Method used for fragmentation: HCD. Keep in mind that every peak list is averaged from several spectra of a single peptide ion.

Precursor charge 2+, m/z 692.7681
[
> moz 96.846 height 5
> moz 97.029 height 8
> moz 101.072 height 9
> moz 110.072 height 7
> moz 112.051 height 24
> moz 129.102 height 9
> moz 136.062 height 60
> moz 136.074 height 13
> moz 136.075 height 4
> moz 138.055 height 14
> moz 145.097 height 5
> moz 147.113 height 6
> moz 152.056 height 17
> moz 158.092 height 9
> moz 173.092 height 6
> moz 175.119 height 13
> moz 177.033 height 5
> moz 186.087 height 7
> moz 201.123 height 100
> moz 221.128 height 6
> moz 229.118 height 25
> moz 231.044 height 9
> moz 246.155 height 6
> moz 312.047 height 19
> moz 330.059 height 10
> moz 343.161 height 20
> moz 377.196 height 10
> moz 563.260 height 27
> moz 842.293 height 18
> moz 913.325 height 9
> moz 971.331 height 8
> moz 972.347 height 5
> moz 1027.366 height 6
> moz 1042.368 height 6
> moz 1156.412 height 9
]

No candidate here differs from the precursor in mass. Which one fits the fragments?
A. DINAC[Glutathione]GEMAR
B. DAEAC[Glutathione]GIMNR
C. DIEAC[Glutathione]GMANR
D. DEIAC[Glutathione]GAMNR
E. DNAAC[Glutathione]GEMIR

A.

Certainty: 99%
Ions assigned:
y1-NH3 158.092
y1 175.119
internal-NA 186.087
a2 201.123
b2 229.118
y2 246.155
b3 343.161
y3 377.196
y5 563.260
y6 971.331
y6 iso1 972.347
y7 1042.368
y8 1156.412